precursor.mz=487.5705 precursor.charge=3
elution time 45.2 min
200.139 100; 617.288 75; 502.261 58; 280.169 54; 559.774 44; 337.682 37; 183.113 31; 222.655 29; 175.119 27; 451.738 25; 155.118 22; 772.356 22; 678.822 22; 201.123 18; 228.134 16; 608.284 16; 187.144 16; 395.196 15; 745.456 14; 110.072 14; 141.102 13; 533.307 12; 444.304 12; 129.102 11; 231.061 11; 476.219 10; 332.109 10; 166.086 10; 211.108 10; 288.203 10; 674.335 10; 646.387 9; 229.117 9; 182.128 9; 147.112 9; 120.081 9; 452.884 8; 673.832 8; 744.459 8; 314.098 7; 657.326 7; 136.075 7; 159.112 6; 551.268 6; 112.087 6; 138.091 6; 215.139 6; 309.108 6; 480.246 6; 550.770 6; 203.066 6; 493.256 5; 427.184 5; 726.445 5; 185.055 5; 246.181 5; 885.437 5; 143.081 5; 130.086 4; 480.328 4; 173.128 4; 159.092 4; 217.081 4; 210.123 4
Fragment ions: 112.09 (imm(R-NH3)), 175.12 (y1), 187.14 (internal-TI-CO), 200.14 (a2), 201.12 (internal-LD-CO), 203.07 (internal-DD-CO), 210.12 (b2-H2O), 211.11 (b2-NH3), 215.14 (internal-TI), 217.08 (internal-DT), 222.66 (y3 2+), 228.13 (b2), 229.12 (internal-LD), 231.06 (internal-DD), 280.17 (y4 2+), 288.20 (y2), 314.10 (internal-DDT-H2O), 332.11 (internal-DDT), 337.68 (y5 2+), 395.20 (y6 2+), 444.30 (y3), 451.74 (y7 2+), 493.26 (y8-H2O 2+), 502.26 (y8 2+), 550.77 (y9-H2O 2+), 551.27 (y9-H2O 2+ iso1), 559.77 (y9 2+), 608.28 (y10-H2O 2+), 617.29 (y10 2+), 657.33 (y5-NH3), 673.83 (y11 2+), 674.34 (y11 2+ iso1), 772.36 (y6-NH3), 885.44 (y7-NH3)
Candidate: NLDDTIDDDRLR
Posterior probability: 99%
Other candidates: n/a
Chemical formula: C58H97N19O25 | Explained intensity: 71% | Backbone bonds with an ion: 11 of 11 | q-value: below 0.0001 | Protein match: Polyadenylate-binding protein (pAbp, P21187)

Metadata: Sample from Drosophila melanogaster. enzyme=trypsin. Instrument used: Q Exactive. Fragmentation used: HCD.